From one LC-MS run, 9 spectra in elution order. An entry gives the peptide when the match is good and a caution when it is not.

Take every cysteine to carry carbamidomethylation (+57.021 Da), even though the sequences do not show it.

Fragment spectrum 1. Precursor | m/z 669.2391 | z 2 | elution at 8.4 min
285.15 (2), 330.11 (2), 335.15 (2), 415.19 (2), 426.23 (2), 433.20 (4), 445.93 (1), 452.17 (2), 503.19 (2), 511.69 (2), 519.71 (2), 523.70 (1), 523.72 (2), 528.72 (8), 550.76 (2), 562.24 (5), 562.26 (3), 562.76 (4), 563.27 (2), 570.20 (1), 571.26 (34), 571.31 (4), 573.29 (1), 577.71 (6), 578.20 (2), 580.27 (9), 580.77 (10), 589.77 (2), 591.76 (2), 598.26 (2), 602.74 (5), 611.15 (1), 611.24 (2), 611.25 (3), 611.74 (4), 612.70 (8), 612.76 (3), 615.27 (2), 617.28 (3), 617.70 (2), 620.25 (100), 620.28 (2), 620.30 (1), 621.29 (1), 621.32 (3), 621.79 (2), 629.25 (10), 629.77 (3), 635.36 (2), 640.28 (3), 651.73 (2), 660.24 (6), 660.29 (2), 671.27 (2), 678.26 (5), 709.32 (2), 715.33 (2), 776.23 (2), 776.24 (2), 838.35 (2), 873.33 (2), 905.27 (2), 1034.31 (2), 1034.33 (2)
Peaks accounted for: 620.25: precursor-H3PO4++; 612.70: y9++; 660.24: precursor-H2O++; 678.26: b6-H3PO4; 562.24: y4; 433.20: y3; 776.24: b6; 905.27: b7; 415.19: y3-H2O; 1034.33: b8
Assignment: LRS[+79.9663]GS[+79.9663]DEEER
Confidence: 0.90
Chemical formula: C45H78N16O27P2
Cleavages seen: 4 of 9
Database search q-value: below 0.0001
Species: Homo sapiens
Residues the ladder does not order: R2-D6, E9-R10

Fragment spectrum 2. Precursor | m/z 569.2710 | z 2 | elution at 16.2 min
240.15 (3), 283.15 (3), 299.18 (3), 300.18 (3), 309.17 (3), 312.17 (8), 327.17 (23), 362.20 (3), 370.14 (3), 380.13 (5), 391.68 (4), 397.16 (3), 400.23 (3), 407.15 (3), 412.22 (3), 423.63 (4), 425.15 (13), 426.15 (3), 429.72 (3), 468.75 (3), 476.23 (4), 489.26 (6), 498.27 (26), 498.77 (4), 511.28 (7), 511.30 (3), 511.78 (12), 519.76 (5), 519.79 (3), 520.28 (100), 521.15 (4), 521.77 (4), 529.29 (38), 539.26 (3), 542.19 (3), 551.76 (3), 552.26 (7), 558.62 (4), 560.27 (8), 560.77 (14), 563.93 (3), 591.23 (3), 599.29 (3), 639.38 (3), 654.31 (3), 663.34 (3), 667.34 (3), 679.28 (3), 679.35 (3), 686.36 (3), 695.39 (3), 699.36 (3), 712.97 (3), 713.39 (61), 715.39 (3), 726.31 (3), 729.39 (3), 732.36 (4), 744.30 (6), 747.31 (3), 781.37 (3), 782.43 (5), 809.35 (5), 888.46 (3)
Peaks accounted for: 520.28: precursor-H3PO4++; 713.39: y7; 327.17: b3-H3PO4; 560.77: precursor-NH3++; 425.15: b3; 312.17: y3-NH3; 560.27: precursor-H2O++; 809.35: b7; 782.43: y8-H3PO4; 591.23: b5-H2O; 511.30: y5-H2O; 695.39: y7-H2O; 407.15: b3-H2O; 397.16: a3; 240.15: b2-H2O
Assignment: RTS[+79.9663]PSSLPGR
Confidence: 0.85
Chemical formula: C43H77N16O18P
Cleavages seen: 2 of 9
Species: Homo sapiens
Residues the ladder does not order: R1-S3, P4-L7, P8-R10

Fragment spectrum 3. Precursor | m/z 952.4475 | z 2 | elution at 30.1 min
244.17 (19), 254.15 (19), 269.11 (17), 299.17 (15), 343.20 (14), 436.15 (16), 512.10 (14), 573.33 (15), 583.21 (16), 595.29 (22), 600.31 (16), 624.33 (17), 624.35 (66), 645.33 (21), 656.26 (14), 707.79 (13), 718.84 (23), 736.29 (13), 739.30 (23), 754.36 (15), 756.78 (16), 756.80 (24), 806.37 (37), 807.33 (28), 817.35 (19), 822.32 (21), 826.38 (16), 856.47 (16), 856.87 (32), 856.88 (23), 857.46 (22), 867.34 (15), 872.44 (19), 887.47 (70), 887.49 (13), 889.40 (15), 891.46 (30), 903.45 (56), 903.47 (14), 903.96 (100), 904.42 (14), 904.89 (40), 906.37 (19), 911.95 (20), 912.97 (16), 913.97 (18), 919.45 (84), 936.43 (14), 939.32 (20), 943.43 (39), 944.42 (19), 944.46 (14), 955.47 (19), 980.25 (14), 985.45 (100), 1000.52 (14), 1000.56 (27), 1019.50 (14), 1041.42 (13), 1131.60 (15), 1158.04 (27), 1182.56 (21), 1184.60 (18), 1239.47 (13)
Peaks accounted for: 985.45: y9; 919.45: b7; 887.47: y9-H3PO4; 624.35: y6; 943.43: precursor-H2O++; 806.37: b6; 891.46: a7; 1000.56: y10-H3PO4; 856.88: b15-NH3++; 1182.56: b10-H3PO4; 903.47: precursor-H3PO4++; 343.20: y3
Assignment: KYQEQELPPS[+79.9663]PPSAPR
Confidence: 0.90
Chemical formula: C81H127N22O29P
Cleavages seen: 4 of 15
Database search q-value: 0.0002
Species: Homo sapiens
Residues the ladder does not order: K1-E6, P8-S10, P11-S13, A14-R16

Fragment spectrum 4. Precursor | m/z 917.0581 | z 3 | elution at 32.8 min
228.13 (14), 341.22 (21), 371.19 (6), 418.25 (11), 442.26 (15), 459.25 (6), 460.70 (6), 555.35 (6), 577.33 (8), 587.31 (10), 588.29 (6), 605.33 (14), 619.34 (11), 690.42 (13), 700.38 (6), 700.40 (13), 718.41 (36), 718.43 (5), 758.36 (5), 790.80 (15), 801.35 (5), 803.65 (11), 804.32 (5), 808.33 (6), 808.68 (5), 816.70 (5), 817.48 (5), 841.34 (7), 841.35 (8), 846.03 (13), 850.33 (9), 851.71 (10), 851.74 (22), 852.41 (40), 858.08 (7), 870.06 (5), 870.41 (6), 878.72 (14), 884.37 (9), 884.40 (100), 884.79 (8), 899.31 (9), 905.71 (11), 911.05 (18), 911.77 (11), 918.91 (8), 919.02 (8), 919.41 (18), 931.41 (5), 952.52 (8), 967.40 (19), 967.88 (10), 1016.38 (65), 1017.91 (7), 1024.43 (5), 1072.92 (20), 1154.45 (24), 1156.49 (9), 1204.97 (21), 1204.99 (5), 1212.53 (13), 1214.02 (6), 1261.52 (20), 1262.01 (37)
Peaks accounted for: 884.40: precursor-H3PO4+++; 1016.38: y16++; 718.41: b6; 1154.45: y18++; 341.22: b3; 1204.97: y19++; 1072.92: y17++; 1261.52: y20++; 967.40: y16-H3PO4++; 911.05: precursor-H2O+++; 790.80: y12++; 442.26: b4; 605.33: b5; 228.13: b2; 700.40: b6-H2O; 1212.53: y20-H3PO4++; 690.42: a6; 803.65: y19+++; 418.25: y3; 587.31: b5-H2O; 899.31: y14++; 850.33: y14-H3PO4++; 577.33: a5; 952.52: b8; 460.70: y7++; 588.29: b5-NH3
Assignment: VQLTYLPHGCPKTS[+79.9663]S[+79.9663]EEEDSRR
Confidence: 0.45
Other possibilities: VQLTYLPHGCPKT[+79.9663]SS[+79.9663]EEEDSRR (0.20); VQLTYLPHGCPKT[+79.9663]S[+79.9663]SEEEDSRR (0.15)
The peaks do not settle the modification site.

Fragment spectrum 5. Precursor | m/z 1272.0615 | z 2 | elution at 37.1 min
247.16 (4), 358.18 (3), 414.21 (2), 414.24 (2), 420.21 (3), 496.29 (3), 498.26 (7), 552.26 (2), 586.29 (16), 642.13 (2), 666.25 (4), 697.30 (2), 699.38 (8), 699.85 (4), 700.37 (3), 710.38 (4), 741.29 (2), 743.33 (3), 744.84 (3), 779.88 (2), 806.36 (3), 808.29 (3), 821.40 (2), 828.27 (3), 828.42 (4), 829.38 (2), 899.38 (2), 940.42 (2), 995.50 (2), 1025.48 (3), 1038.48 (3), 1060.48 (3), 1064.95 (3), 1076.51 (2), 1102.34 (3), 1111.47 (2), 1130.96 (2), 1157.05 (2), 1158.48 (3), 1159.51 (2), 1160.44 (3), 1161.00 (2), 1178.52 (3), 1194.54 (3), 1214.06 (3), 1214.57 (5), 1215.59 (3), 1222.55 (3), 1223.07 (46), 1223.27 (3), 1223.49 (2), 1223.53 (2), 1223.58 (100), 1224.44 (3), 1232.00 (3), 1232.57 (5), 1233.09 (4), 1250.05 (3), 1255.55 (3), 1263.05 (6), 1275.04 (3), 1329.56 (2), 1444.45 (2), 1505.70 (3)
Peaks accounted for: 1223.07: precursor-H3PO4++; 586.29: y6; 699.38: y7; 1263.05: precursor-H2O++; 828.42: y8; 744.84: b13-H3PO4++; 358.18: y3-NH3; 1158.48: y20++; 1025.48: y18++; 940.42: y9-NH3; 779.88: y14++; 414.21: y4-H2O
Assignment: NLVS[+79.9663]PAYCTQESREEIPGGEAR
Confidence: 0.60
Other possibilities: NLVSPAYCTQES[+79.9663]REEIPGGEAR (0.20); NLVSPAYCT[+79.9663]QESREEIPGGEAR (0.05); NLVSPAY[+79.9663]CTQESREEIPGGEAR (0.05)
The peaks do not settle the modification site.
Species: Homo sapiens

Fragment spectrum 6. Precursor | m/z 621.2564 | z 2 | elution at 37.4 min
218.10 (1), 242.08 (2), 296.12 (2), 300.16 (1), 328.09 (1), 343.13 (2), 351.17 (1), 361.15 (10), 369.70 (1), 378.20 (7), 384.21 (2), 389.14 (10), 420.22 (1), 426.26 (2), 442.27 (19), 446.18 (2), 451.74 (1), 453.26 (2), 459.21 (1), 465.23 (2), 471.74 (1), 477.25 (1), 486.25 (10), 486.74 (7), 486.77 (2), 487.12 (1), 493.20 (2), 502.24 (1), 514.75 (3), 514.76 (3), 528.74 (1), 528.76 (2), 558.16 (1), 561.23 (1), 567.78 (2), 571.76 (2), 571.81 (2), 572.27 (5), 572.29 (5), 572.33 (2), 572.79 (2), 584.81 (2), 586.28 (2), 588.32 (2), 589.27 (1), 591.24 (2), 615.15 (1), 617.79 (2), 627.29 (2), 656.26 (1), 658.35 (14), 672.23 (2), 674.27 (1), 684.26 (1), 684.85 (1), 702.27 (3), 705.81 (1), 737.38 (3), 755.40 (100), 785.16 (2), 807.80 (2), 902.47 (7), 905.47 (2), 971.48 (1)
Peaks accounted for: 755.40: y7; 442.27: y4; 658.35: y6; 389.14: b4-H3PO4; 486.25: y9-H3PO4++; 902.47: y8; 378.20: y7++; 572.27: precursor-H3PO4++; 702.27: b7-H3PO4; 514.76: y10-H3PO4++; 451.74: y8++; 487.12: b4; 971.48: y9-H3PO4
Assignment: DGS[+79.9663]FPSEPGLR
Confidence: 0.99
Chemical formula: C50H77N14O21P
Cleavages seen: 4 of 10
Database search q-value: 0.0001
Species: Homo sapiens
Residues the ladder does not order: D1-S3, S6-E7, P8-R11

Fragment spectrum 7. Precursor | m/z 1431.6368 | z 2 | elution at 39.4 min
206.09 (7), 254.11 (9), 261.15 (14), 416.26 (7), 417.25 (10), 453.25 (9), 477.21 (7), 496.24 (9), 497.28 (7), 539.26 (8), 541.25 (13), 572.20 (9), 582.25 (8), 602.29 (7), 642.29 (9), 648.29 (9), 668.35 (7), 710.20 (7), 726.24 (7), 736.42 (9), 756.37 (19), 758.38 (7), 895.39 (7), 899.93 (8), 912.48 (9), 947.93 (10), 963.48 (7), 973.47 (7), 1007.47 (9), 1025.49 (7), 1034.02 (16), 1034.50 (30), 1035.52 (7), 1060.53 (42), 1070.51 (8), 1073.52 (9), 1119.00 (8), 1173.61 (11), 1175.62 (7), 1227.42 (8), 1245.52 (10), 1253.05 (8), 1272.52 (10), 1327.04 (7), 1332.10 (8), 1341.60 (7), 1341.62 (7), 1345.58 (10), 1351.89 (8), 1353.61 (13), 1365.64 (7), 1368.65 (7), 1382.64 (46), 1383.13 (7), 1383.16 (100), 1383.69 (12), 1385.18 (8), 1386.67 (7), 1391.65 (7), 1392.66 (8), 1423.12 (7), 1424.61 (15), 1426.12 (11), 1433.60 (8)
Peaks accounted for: 1382.64: precursor-H3PO4++; 1060.53: y9; 1173.61: y10; 899.93: y15++; 963.48: y8; 416.26: y3; 1423.12: precursor-NH3++; 668.35: y5
Assignment: LNECIS[+79.9663]PVANEMNHLPAHSHDLQR
Confidence: 0.90
Chemical formula: C116H185N38O41PS2
Cleavages seen: 6 of 23
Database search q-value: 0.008
Species: Homo sapiens
Residues the ladder does not order: L1-A9, N10-H14, A17-S19, H20-D21, L22-R24

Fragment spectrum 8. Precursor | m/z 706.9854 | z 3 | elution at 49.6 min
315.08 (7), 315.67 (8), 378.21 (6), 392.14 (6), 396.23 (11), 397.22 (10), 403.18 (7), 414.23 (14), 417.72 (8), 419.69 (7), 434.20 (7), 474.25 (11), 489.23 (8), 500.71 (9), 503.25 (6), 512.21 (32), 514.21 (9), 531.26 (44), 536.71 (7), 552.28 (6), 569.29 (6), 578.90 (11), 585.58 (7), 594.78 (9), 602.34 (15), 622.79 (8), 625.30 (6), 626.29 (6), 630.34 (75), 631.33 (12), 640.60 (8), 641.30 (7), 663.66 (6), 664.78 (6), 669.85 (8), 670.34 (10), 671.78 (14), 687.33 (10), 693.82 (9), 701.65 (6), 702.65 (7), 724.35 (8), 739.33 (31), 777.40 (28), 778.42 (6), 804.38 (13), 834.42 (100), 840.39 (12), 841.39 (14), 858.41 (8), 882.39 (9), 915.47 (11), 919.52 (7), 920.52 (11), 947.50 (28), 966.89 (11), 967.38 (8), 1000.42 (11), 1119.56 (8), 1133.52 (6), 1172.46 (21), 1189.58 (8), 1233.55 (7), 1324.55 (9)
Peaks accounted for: 834.42: b7; 630.34: b5; 531.26: b4; 512.21: y4; 739.33: y6; 777.40: b6; 947.50: b8; 1172.46: y10; 602.34: a5; 414.23: y4-H3PO4; 671.78: y12++; 804.38: b14++; 840.39: y7; 474.25: b8++; 1000.42: y8; 500.71: y8++; 1324.55: y12-H2O; 622.79: y12-H3PO4++; 417.72: b7++; 1119.56: b10; 315.67: b5++; 919.52: a8; 625.30: y5
Assignment: RYPNVFGIGDCTNLPTS[+79.9663]K
Confidence: 0.80
Other possibilities: RYPNVFGIGDCTNLPT[+79.9663]SK (0.20)
The peaks do not settle the modification site.
Species: Homo sapiens

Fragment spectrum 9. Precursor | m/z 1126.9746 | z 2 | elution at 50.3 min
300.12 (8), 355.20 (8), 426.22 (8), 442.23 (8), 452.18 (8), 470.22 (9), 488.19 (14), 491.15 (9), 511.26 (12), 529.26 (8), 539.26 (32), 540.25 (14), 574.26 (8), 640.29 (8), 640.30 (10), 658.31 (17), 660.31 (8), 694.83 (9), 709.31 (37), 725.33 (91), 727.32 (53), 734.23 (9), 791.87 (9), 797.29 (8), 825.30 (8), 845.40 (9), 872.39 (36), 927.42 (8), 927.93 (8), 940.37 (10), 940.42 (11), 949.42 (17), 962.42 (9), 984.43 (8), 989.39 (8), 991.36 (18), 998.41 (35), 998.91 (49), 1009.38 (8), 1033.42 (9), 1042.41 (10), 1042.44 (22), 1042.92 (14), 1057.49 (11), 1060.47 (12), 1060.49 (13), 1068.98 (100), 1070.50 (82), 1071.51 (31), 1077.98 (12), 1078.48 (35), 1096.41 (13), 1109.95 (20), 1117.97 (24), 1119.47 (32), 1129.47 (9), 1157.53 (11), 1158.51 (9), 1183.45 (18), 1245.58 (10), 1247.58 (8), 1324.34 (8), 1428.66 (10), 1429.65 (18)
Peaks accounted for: 725.33: y5; 1070.50: y8; 727.32: b8-H3PO4; 998.91: y17++ isotope; 872.39: y6; 998.41: y17++; 539.26: y4; 1117.97: precursor-H2O++; 991.36: b10-H2O; 1183.45: b12; 658.31: b7; 949.42: y17-H3PO4++; 1096.41: b11; 1077.98: precursor-H3PO4++; 1157.53: y9; 640.30: b7-H2O; 1428.66: y12; 1033.42: y18-NH3++; 470.22: b5; 300.12: int. SPD; 355.20: b4; 989.39: y17-H2O++; 825.30: b8; 1009.38: b10
Assignment: LGSPDSTS[+79.9663]PSSSPTFWNYSR
Confidence: 0.90
Other possibilities: LGSPDST[+79.9663]SPSSSPTFWNYSR (0.05)
The peaks do not settle the modification site.
Chemical formula: C95H138N25O37P
Cleavages seen: 11 of 19
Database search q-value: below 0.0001
Species: Homo sapiens
Residues the ladder does not order: L1-S3, S6-T7, P9-S10, P13-T14, N17-R20

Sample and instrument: Organism: Homo sapiens. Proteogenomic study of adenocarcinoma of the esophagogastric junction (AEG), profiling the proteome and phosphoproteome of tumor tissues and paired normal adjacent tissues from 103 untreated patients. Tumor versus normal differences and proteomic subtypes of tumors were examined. Enzyme: trypsin. Data acquired on autoflex.